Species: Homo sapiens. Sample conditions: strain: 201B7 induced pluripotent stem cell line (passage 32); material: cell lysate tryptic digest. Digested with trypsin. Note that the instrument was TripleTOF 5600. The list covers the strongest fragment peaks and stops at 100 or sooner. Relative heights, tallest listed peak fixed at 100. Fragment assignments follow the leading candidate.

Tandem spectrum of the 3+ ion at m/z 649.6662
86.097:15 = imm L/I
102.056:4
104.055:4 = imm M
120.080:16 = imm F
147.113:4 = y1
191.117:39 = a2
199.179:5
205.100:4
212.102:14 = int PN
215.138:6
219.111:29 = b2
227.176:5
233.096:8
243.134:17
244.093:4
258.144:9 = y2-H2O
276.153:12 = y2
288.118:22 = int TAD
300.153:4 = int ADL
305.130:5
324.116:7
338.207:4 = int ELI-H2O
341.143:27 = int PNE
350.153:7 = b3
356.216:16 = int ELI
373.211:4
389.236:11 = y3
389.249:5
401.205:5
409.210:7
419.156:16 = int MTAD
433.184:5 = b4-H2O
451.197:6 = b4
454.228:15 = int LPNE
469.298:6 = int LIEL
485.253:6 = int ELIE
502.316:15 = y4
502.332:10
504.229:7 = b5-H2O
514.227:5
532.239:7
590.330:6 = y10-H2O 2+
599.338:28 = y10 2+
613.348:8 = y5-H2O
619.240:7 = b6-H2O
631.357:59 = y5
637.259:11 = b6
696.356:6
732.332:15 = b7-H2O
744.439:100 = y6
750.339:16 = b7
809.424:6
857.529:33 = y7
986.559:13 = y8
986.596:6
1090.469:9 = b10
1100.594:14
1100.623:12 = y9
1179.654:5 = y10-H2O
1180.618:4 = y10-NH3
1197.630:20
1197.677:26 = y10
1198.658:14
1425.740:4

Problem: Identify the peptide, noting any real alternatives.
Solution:
#1 AFMTADLPNELIELLEK: 99%

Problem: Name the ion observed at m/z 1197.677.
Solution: At m/z 1197.677 the ion is y10, which denotes the last 10 residues (PNELIELLEK), charge 1+.

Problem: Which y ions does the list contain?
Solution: y1, y2, y3, y4, y5, y6, y7, y8, y9 and y10.

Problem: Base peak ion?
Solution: For m/z 744.439, the assignment is y6: the last 6 residues (IELLEK), charge 1+.

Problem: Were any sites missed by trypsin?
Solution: Missed sites: 0.